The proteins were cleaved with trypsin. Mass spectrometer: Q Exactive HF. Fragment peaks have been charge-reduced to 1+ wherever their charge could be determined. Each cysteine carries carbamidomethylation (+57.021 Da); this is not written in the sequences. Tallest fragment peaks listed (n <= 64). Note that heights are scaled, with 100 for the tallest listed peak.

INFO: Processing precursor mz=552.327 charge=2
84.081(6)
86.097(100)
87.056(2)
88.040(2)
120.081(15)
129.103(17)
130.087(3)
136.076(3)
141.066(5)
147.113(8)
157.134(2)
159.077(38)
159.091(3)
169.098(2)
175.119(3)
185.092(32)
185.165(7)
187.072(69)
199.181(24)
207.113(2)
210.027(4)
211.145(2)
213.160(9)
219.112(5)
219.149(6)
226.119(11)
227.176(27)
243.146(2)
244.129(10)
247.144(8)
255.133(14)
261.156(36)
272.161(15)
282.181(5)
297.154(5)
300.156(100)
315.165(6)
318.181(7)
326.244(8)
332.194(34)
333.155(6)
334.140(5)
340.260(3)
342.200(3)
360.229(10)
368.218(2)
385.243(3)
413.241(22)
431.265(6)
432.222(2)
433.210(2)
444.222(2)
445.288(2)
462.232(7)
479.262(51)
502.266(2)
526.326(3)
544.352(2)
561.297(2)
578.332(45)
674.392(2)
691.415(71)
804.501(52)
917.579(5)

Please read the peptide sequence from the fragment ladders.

Neutral precursor mass: 1102.639 Da, from m/z 552.327 at charge 2+.

y fragments, read from the C-terminus, starting with one water and one proton (19.018):
y1 147.113: +128.095 = K
y2 261.156: +114.043 = N
y3 332.194: +71.038 = A
y4 479.262: +147.068 = F
y5 578.332: +99.070 = V
y6 691.415: +113.083 = L/I
y7 804.501: +113.086 = L/I
y8 917.579: +113.078 = L/I
Gap between the last y ion and the whole peptide (MH+): 186.07 = possibly W, or A + D, or E + G

b ions: N-terminus first, starting mass one proton (1.007):
b 187.072: +186.065 = possibly W, or A + D, or E + G
b 300.156: +113.084 = L/I
b 413.241: +113.085 = L/I
b 526.326: +113.085 = L/I

Together the steps give [186.065 Da]LLLVFANK, with each open stretch written as its mass. I and L are not distinguished.

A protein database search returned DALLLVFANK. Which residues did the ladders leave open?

Gap 186.065 -> DA (186.064)
The peptide's calculated mass is 1102.639 Da.

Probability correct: 99%
Explained peaks: 84.081 is immonium K-NH3 | 86.097 is immonium L/I | 87.056 is immonium N | 88.040 is a1 | 120.081 is immonium F | 129.103 is y1-H2O | 130.087 is y1-NH3 | 147.113 is y1 | 159.077 is a2 | 185.165 is LV-CO internal | 187.072 is b2 | 199.181 is LL-CO internal | 213.160 is LV internal | 219.112 is FA internal | 219.149 is VF-CO internal | 227.176 is LL internal | 243.146 is y2-H2O | 244.129 is y2-NH3 | 247.144 is VF internal | 261.156 is y2 | 272.161 is a3 | 300.156 is b3 | 315.165 is y3-NH3 | 318.181 is VFA internal | 326.244 is LLV internal | 332.194 is y3 | 333.155 is FAN internal | 340.260 is LLL internal | 360.229 is LVF internal | 385.243 is a4 | 413.241 is b4 | 431.265 is LVFA internal | 432.222 is VFAN internal | 462.232 is y4-NH3 | 479.262 is y4 | 526.326 is b5 | 578.332 is y5 | 674.392 is y6-NH3 | 691.415 is y6 | 804.501 is y7 | 917.579 is y8